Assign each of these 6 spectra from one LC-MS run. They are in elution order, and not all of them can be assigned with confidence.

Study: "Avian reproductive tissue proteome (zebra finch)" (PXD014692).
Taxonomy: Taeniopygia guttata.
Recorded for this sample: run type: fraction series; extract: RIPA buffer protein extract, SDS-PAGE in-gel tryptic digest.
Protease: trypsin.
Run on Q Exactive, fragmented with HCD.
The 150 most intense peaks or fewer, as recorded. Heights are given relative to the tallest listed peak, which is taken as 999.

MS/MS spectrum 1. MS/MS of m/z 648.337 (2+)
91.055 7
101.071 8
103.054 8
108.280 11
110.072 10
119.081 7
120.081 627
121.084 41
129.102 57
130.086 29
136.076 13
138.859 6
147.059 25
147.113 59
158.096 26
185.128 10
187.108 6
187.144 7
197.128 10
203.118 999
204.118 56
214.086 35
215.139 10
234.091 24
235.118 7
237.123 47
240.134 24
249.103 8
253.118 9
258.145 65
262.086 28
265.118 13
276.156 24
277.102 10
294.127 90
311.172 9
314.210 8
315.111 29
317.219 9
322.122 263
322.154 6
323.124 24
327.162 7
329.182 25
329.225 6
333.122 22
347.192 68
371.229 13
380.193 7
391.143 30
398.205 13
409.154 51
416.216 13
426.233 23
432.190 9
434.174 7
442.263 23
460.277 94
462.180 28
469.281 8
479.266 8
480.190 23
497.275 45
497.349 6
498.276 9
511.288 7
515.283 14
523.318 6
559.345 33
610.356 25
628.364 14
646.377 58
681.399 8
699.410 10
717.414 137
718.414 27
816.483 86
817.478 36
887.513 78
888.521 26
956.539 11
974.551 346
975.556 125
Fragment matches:
ion	m/z
y1 +K	147.113
y2 +E	276.156
y3 +A	347.192
y4 +L	460.277
y5 +V	559.345
y6 +S	646.377
y7 +A	717.414
y8 +V	816.483
y9 +A	887.513
y10 +S	974.551
b2 +(carb)-FM	322.122
b3 +S	409.154
b4 +A	480.190
y1-H2O	129.102
y1-NH3	130.086
y2-H2O	258.145
y3-H2O	329.182
y4-H2O	442.263
y6-H2O	628.364
y7-H2O	699.410
y10-H2O	956.539
y10-NH3^2	479.266
b3-H2O	391.143
b4-H2O	462.180
a2	294.127
int LA	185.128
int SV	187.108
int ASVL	371.229
immonium F	120.081
immonium F iso1	121.084
b2 iso1	323.124
y7 iso1	718.414
y9 iso1	888.521
y10 iso1	975.556
Plausible peptides:
1. (carb)-FMSAVASVLAEK (likely, 80%)

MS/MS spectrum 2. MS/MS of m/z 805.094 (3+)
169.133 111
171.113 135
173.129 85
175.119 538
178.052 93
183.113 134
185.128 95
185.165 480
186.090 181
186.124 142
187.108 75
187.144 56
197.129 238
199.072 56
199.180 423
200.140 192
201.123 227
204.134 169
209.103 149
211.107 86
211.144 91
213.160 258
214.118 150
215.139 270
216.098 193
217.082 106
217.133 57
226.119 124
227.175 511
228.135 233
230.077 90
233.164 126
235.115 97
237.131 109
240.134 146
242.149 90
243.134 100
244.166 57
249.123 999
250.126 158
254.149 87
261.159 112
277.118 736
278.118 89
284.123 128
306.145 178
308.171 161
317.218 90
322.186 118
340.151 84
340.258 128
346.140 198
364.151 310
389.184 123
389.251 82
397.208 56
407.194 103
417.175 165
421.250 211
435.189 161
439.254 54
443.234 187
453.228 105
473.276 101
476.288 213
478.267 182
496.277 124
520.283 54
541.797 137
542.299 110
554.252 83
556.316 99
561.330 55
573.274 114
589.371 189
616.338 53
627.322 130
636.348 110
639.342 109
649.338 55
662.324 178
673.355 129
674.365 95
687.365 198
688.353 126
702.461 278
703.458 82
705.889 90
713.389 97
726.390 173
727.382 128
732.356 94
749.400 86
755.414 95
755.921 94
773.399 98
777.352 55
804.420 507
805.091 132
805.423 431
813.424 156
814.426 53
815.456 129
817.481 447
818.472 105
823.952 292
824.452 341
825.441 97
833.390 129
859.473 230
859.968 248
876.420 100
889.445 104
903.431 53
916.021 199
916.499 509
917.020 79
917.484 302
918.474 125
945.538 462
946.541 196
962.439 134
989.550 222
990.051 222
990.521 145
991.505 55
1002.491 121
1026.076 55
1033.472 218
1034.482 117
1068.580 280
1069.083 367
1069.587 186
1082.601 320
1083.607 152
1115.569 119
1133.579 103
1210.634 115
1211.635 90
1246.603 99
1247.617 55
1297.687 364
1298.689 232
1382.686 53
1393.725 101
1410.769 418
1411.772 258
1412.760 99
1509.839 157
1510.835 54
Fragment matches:
ion	m/z
y1 +R	175.119
y3 +TI	389.251
y4 +S	476.288
y5 +L	589.371
y6 +L	702.461
y7 +D	817.481
y8 +Q	945.538
y8^2	473.276
y9 +H	1082.601
y9^2	541.797
y10 +Q	1210.634
y11 +S	1297.687
y11^2	649.338
y12 +L	1410.769
y12^2	705.889
y13 +V	1509.839
y13^2	755.414
y14^2 +H	823.952
y15^2 +A	859.473
y16^2 +L	916.021
y17^2 +F	989.550
y19^2 +SA	1068.580
b2 +FE	277.118
b3 +S	364.151
b4 +A	435.189
b8	903.431
b9 +V	1002.491
y3-H2O^2	186.124
y12-NH3	1393.725
b3-H2O	346.140
b4-H2O	417.175
a2	249.123
a4	407.194
int LS-CO	173.129
int LS-H2O	183.113
int LA	185.128
int VL-CO	185.165
int TI-CO	187.144
int TI-H2O	197.129
int ES-H2O	199.072
int LL-CO	199.180
int LS	201.123
int AH	209.103
int VL	213.160
int TI	215.139
int SQ	216.098
int ES	217.082
int LL	227.175
int FL-CO	233.164
int FL	261.159
int SAF	306.145
int AHV	308.171
int LAH	322.186
a2 iso1	250.126
y9^2 iso1	542.299
y6 iso1	703.458
y13^2 iso1	755.921
y14^2 iso1	824.452
y15^2 iso1	859.968
y8 iso1	946.541
y17^2 iso1	990.051
y19^2 iso1	1069.083
y19^2 iso2	1069.587
y9 iso1	1083.607
y10 iso1	1211.635
y11 iso1	1298.689
y12 iso1	1411.772
y13 iso1	1510.835
Plausible peptides:
1. FESAFLAHVLSQHQDLLSTIR picked at isotope +1 (confident, 99%)
Theoretical neutral mass: 2411.2597 Da
Explained intensity: 59%
Species: Taeniopygia guttata

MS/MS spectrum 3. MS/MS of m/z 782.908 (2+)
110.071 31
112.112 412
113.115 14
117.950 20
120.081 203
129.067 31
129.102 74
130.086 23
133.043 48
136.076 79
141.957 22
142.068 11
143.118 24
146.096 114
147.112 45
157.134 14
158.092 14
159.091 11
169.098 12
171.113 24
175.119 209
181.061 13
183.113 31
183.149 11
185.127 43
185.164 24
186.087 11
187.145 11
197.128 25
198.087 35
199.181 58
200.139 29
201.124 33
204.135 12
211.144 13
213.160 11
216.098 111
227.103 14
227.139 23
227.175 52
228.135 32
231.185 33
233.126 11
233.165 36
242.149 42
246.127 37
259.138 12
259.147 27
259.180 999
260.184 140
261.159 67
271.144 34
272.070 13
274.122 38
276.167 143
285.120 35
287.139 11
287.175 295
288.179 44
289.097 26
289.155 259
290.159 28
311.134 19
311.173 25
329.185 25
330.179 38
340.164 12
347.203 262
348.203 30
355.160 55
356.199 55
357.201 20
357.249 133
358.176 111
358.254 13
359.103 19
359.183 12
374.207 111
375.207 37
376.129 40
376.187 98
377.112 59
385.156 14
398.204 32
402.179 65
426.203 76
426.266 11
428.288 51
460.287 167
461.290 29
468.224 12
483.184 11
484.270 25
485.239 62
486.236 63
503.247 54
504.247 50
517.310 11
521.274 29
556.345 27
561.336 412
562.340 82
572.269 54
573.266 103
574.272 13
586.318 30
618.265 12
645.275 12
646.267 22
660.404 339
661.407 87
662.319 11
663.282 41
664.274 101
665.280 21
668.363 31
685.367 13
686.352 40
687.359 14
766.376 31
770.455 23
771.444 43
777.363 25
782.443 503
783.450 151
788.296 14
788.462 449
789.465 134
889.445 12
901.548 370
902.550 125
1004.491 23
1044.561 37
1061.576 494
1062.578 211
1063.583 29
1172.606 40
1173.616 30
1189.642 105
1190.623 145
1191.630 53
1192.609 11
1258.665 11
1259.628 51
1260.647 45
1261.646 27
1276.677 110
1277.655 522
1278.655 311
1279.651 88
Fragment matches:
ion	m/z
y1 +R	175.119
y2 +T	276.167
y3 +A	347.203
y4 +L	460.287
y5 +T	561.336
y6 +V	660.404
y7 +Q	788.462
y8 +L	901.548
y9 +C(cam)	1061.576
y10 +Q	1189.642
y11 +S	1276.677
b2 +(fo)-FL	289.155
b3 +S	376.187
b5 +QC(cam)	664.274
b6 +L	777.363
b8 +QV	1004.491
y1-NH3	158.092
y2-NH3	259.138
y3-NH3	330.179
y7-H2O	770.455
y10-NH3	1172.606
y10-H2O^2	586.318
y11-H2O	1258.665
b2-H2O	271.144
b3-H2O	358.176
b4-H2O	486.236
b5-H2O	646.267
a2	261.159
int LA-CO	157.134
int LS-H2O	183.113
int LA	185.127
int SQ-H2O	198.087
int QV-CO	200.139
int LS	201.124
int SQ	216.098
int QV	228.135
int LQ	242.149
int C(cam)L-CO	246.127
int C(cam)L	274.122
int QC(cam)	289.097
int LSQ-H2O	311.173
int LSQ	329.185
int SQC(cam)	376.129
int QC(cam)L	402.179
immonium F	120.081
immonium C(cam)	133.043
b2 iso1	290.159
y4 iso1	461.290
y5 iso1	562.340
y6 iso1	661.407
b5 iso1	665.280
y7 iso1	789.465
y8 iso1	902.550
y9 iso1	1062.578
y9 iso2	1063.583
y10-NH3 iso1	1173.616
Plausible peptides:
1. (fo)-FLSQC(cam)LQVTLATR (probable, 85%)
Theoretical neutral mass: 1563.8079 Da
Explained intensity: 47%
Species: Taeniopygia guttata

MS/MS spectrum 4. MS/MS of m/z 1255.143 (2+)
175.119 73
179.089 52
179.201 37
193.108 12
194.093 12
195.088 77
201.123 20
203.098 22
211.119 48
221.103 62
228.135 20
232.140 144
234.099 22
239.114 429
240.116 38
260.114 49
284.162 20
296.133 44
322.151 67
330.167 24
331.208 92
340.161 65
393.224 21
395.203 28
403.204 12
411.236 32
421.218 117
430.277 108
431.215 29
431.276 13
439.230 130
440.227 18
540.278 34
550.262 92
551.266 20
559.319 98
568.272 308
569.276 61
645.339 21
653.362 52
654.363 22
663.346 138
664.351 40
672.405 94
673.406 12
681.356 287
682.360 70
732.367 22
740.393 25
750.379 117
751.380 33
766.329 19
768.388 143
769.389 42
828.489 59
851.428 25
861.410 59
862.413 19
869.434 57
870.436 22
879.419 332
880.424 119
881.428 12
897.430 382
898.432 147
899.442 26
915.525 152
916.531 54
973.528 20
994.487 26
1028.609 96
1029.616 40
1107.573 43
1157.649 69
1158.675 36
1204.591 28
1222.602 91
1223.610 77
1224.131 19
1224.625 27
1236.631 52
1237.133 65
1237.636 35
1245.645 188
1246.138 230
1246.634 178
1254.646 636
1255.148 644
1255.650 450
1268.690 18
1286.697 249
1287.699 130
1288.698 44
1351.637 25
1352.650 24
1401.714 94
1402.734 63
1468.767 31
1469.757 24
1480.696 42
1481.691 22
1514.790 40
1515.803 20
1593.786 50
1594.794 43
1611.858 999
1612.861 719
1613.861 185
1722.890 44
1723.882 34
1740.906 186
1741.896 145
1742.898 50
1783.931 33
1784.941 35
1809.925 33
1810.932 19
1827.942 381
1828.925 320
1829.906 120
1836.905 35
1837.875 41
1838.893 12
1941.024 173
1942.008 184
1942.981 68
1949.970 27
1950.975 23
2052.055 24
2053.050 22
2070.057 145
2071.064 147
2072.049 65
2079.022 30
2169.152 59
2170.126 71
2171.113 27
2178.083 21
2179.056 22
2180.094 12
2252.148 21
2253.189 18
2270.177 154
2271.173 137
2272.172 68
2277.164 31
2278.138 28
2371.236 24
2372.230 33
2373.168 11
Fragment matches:
ion	m/z
y1 +R	175.119
y2 +G	232.140
y3 +V	331.208
y4 +V	430.277
y5 +E	559.319
y6 +I	672.405
y8 +GV	828.489
y9 +S	915.525
y10 +I	1028.609
y11 +E	1157.649
y12 +E	1286.697
y13 +D	1401.714
y14 +L	1514.790
y15 +P	1611.858
y16 +E	1740.906
y17 +S	1827.942
y18 +L	1941.024
y19 +E	2070.057
y20 +V	2169.152
y21 +T	2270.177
y22 +T	2371.236
b2 +HT	239.114
b3 +T	340.161
b4 +V	439.230
b5 +E	568.272
b6 +L	681.356
b7 +S	768.388
b8 +E	897.430
b9 +P	994.487
b10 +L	1107.573
b11 +D	1222.602
b12 +E	1351.637
b13 +E	1480.696
b17	1836.905
b18 +I	1949.970
b19 +E	2079.022
b20 +V	2178.083
b21 +V	2277.164
y12-H2O	1268.690
y16-H2O	1722.890
y17-H2O	1809.925
y19-H2O	2052.055
y21-H2O	2252.148
b2-H2O	221.103
b3-H2O	322.151
b4-H2O	421.218
b5-H2O	550.262
b6-H2O	663.346
b7-H2O	750.379
b8-H2O	879.419
b11-H2O	1204.591
a2	211.119
a4	411.236
a5	540.278
a6	653.362
a7	740.393
a8	869.434
prec-H2O^2	1245.645
prec^2	1254.646
int TV	201.123
int TVE	330.167
int TTVE	431.215
b2 iso1	240.116
b5-H2O iso1	551.266
b5 iso1	569.276
a6 iso1	654.363
b6-H2O iso1	664.351
y6 iso1	673.406
b6 iso1	682.360
b7-H2O iso1	751.380
b7 iso1	769.389
a8 iso1	870.436
b8-H2O iso1	880.424
b8-H2O iso2	881.428
b8 iso1	898.432
b8 iso2	899.442
y9 iso1	916.531
y10 iso1	1029.616
b11 iso1	1223.610
prec-H2O^2 iso1	1246.138
prec-H2O^2 iso2	1246.634
prec^2 iso1	1255.148
prec^2 iso2	1255.650
y12 iso1	1287.699
y12 iso2	1288.698
b12 iso1	1352.650
b13 iso1	1481.691
y14 iso1	1515.803
y15 iso1	1612.861
y15 iso2	1613.861
y16-H2O iso1	1723.882
y16 iso1	1741.896
y16 iso2	1742.898
y17-H2O iso1	1810.932
b18 iso1	1950.975
y19-H2O iso1	2053.050
y19 iso1	2071.064
y21 iso1	2271.173
y21 iso2	2272.172
y22 iso1	2372.230
Plausible peptides:
1. HTTVELSEPLDEEISGVIEVVGR picked at isotope +1 (confident, 99%)
Theoretical neutral mass: 2507.2755 Da
Explained intensity: 85%
Species: Taeniopygia guttata

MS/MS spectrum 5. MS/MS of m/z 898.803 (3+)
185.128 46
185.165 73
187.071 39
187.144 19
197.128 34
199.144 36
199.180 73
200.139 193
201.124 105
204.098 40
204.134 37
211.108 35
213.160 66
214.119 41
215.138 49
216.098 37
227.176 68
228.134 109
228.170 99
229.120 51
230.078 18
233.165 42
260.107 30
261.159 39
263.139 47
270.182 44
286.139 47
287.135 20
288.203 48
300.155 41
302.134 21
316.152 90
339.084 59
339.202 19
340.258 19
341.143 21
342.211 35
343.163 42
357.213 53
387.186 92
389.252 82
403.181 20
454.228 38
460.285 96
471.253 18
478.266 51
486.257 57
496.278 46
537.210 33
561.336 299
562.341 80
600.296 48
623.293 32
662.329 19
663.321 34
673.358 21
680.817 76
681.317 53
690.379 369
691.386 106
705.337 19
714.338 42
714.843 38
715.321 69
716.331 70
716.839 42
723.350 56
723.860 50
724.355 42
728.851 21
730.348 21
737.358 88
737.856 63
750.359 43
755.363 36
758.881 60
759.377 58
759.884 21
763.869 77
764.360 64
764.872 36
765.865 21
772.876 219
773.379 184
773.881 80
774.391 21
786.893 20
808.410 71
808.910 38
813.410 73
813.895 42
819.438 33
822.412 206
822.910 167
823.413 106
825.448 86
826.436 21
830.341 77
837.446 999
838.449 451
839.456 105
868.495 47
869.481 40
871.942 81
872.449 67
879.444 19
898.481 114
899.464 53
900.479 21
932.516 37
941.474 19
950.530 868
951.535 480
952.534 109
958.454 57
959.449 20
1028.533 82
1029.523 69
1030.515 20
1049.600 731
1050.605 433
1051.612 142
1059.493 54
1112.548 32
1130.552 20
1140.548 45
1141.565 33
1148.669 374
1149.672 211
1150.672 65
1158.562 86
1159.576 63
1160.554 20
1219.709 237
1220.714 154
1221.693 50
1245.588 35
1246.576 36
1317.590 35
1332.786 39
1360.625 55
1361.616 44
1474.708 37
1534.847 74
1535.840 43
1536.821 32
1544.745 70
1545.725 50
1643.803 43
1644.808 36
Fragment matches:
ion	m/z
y2 +LR	288.203
y3 +T	389.252
y4 +A	460.285
y5 +T	561.336
y6 +E	690.379
y7 +F	837.446
y8 +L	950.530
y9 +V	1049.600
y10 +V	1148.669
y11 +A	1219.709
y12 +L	1332.786
y14 +SD	1534.847
b2 +VK	228.170
b3 +E	357.213
b4 +N	471.253
b5 +E	600.296
b6 +D	715.321
b7 +D	830.341
b8 +K	958.454
b9 +T	1059.493
b10 +V	1158.562
b11 +S	1245.588
b11^2	623.293
b12 +D	1360.625
b12^2	680.817
b13^2 +L	737.358
b14 +A	1544.745
b14^2	772.876
b15 +V	1643.803
b15^2	822.412
b16^2 +V	871.942
y6-NH3	673.358
y7-H2O	819.438
y8-H2O	932.516
b3-H2O	339.202
b4-NH3	454.228
b10-H2O	1140.548
b13-NH3^2	728.851
b14-H2O^2	763.869
b14-NH3^2	764.360
b15-H2O^2	813.410
b15-NH3^2	813.895
int LA	185.128
int VL-CO	185.165
int TL-CO	187.144
int TL-H2O	197.128
int VV	199.144
int TV	201.124
int VL	213.160
int TL	215.138
int DL	229.120
int LF-CO	233.165
int LF	261.159
int AVV	270.182
int DLA	300.155
int VSD	302.134
int SDL	316.152
int SDLA	387.186
int TVSD	403.181
y5 iso1	562.341
b12^2 iso1	681.317
y6 iso1	691.386
b6 iso1	716.331
b13^2 iso1	737.856
b14^2 iso1	773.379
b14^2 iso2	773.881
b15^2 iso1	822.910
b15^2 iso2	823.413
y7 iso1	838.449
y7 iso2	839.456
b16^2 iso1	872.449
y8 iso1	951.535
y8 iso2	952.534
b8 iso1	959.449
y9 iso1	1050.605
y9 iso2	1051.612
y10 iso1	1149.672
y10 iso2	1150.672
y11 iso1	1220.714
y14 iso1	1535.840
b15 iso1	1644.808
Plausible peptides:
1. VKENEDDKTVSDLAVVLFETATLR picked at isotope +2 (confident, 99%)
Theoretical neutral mass: 2691.3967 Da
Explained intensity: 77%
Species: Taeniopygia guttata

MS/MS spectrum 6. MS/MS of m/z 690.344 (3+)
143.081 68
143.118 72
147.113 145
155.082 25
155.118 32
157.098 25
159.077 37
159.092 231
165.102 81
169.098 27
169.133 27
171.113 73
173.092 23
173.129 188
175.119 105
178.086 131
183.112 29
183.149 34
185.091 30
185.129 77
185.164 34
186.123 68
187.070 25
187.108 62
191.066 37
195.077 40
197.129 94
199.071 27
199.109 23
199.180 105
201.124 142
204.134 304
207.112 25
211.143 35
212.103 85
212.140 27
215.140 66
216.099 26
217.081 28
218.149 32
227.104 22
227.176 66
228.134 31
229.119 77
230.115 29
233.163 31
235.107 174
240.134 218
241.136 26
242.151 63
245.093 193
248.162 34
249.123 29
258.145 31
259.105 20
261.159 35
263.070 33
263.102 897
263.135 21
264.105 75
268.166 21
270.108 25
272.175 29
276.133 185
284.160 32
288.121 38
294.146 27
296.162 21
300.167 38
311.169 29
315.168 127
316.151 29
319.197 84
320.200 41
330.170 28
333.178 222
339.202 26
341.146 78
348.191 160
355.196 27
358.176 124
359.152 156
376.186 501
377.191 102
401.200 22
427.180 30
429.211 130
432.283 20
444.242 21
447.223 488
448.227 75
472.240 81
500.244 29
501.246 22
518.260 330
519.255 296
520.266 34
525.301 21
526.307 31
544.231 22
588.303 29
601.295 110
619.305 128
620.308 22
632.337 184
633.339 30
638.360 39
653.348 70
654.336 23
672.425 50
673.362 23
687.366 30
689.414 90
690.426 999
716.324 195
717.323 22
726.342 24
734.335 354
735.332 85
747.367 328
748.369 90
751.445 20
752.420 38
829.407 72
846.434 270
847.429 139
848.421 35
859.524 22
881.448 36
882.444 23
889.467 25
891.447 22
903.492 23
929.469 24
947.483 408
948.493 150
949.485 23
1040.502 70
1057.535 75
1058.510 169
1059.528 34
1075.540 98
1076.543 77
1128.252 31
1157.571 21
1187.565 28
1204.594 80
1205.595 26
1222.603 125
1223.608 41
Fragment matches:
ion	m/z
y1 +K	147.113
y2 +G	204.134
y3 +E	333.178
y4 +W	519.255
y5 +L	632.337
y6 +D	747.367
y7 +V	846.434
y8 +T	947.483
y9 +Q	1075.540
y10 +F	1222.603
b2 +(ac)-YG	263.102
b3 +I	376.186
b4 +A	447.223
b5 +A	518.260
b6 +T	619.305
b7 +D	734.335
y2-H2O	186.123
y2-NH3	187.108
y3-H2O	315.168
y3-NH3	316.151
y4-H2O	501.246
y8-H2O	929.469
y9-H2O	1057.535
y9-NH3	1058.510
y10-H2O	1204.594
b2-H2O	245.093
b3-H2O	358.176
b4-H2O	429.211
b5-H2O	500.244
b6-H2O	601.295
b7-H2O	716.324
b8-H2O	829.407
a1	178.086
a2	235.107
a3	348.191
int AA	143.081
int GI-CO	143.118
int AT-H2O	155.082
int EG-CO	159.077
int GI	171.113
int AT	173.092
int TV-CO	173.129
int TV-H2O	183.112
int IA	185.129
int EG	187.070
int TD-H2O	199.071
int TV	201.124
int QT-H2O	212.103
int TD	217.081
int DI	229.119
int QT	230.115
int IF-CO	233.163
int GIA	242.151
int IF	261.159
int ATD-H2O	270.108
int FQ	276.133
int ATD	288.121
int ATDI	401.200
immonium W	159.092
b2 iso1	264.105
b3 iso1	377.191
b4 iso1	448.227
b6 iso1	620.308
y5 iso1	633.339
b7-H2O iso1	717.323
b7 iso1	735.332
y6 iso1	748.369
y8 iso1	948.493
y9 iso1	1076.543
y10-H2O iso1	1205.595
y10 iso1	1223.608
Plausible peptides:
1. (ac)-YGIAATDIFQTVDLWEGK (probable, 90%)
Theoretical neutral mass: 2068.0153 Da
Explained intensity: 69%
Species: Taeniopygia guttata